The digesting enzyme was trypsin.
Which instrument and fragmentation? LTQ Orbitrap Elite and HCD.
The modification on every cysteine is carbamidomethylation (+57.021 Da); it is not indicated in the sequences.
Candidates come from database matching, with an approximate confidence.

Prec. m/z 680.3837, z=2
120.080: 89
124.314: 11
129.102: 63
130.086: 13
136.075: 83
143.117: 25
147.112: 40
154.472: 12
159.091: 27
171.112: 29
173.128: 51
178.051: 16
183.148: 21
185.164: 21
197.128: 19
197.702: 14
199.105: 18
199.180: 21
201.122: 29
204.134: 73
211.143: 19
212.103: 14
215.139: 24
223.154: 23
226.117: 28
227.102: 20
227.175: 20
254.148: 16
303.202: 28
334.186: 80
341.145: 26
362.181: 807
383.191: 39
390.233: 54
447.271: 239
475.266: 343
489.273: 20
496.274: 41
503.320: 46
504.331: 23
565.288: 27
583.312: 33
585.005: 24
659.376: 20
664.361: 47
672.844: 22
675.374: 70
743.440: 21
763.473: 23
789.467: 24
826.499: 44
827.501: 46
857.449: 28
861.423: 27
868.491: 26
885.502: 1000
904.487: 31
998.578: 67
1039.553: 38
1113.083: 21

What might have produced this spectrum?
[Gln->pyro-Glu]-QLHIPLGDISVGK
Confidence in the match: 99%
Not ruled out: n/a

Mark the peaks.
| m/z | ion |
|---|---|
| 885.502 | y9 |
| 362.181 | b3 |
| 475.266 | b4 |
| 447.271 | a4 |
| 334.186 | a3 |
| 204.134 | y2 |
| 675.374 | y7 |
| 998.578 | y10 |
| 129.102 | y1-H2O |
| 390.233 | y4 |
| 173.128 | int IS-CO |
| 503.320 | y5 |
| 496.274 | int PLGDI |
| 147.112 | y1 |
| 383.191 | int PLGD |
| 1039.553 | b10-H2O |
| 171.112 | int LG |
| 201.122 | int IS |
| 857.449 | b8 |
| 303.202 | y3 |
| 143.117 | int LG-CO |
| 183.148 | int IP-CO |
| 211.143 | int IP |
| 197.128 | a2 |
| 130.086 | y1-NH3 |

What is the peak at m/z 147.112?
m/z 147.112 corresponds to y1, i.e. the last residue (K), charge 1+.

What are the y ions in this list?
y1, y2, y3, y4, y5, y7, y9 and y10.